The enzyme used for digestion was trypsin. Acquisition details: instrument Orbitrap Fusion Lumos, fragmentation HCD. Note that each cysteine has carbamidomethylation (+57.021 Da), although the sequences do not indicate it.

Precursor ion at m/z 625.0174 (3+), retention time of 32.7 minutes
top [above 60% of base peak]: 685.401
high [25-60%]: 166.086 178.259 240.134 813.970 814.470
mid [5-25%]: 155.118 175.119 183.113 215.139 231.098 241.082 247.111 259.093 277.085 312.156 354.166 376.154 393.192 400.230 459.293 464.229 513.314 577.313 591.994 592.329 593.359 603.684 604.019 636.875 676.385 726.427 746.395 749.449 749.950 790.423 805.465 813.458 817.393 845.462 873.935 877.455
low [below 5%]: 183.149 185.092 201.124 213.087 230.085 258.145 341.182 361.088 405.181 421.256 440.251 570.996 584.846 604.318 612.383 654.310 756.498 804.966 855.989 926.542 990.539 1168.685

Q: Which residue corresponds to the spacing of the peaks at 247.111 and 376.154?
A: The residue matching the gap of 129.043 is glutamate (E), residue mass 129.043.

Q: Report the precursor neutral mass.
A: The value is 1872.030 Da, the product of (m/z − 1.00728) and 3.

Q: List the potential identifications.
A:
#1 VM(ox)EKPSPLLVGREFVR (secure)

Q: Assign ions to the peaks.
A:
y(12)^2+	685.401
y(14)^2+ isotope	814.470
y(14)^2+	813.970
y(1)	175.119
y(13)^2+ isotope	749.950
y(13)^2+	749.449
b(2)	247.111
parent-CH4SO^3+ isotope	604.019
b(2)-CH4SO	183.113
y(15)^3+ isotope	592.329
parent-CH4SO^3+	603.684
b(3)	376.154
y(10)^2+	593.359
b(3)-CH4SO	312.156
y(11)^2+	636.875
y(14)-NH3^2+	805.465
y(6)-NH3	746.395
y(7)-NH3	845.462
y(15)^3+	591.994
y(3)	421.256
int(M(ox)EK)	405.181
y(14)-H2O^2+	804.966
b(4)-CH4SO	440.251
y(10)-NH3^2+	584.846
y(10)-NH3	1168.685